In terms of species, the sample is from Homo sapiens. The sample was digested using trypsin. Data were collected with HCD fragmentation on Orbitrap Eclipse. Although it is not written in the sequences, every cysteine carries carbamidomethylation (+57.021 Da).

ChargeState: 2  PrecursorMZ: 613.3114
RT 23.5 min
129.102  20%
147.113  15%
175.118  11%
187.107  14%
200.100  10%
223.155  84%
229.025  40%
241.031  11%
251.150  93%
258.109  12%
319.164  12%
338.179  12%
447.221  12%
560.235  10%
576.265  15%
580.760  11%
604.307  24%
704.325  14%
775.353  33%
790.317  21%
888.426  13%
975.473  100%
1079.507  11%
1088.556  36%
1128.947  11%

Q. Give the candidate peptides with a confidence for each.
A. HLSIAQEQGDK
Confidence in the match: 0.99
Next best: none

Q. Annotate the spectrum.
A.
147.113	y1 +K
319.164	y3 +GD
447.221	y4 +Q
576.265	y5 +E
704.325	y6 +Q
775.353	y7 +A
888.426	y8 +I
975.473	y9 +S
1088.556	y10 +L
251.150	b2 +HL
338.179	b3 +S
1079.507	b10
129.102	y1-18
223.155	a2
604.307	prec-18^2+
258.109	int QE

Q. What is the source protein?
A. G-protein-signaling modulator 1 (GPSM1, Q86YR5), residues 132 to 142.

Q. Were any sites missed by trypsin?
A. Zero missed sites.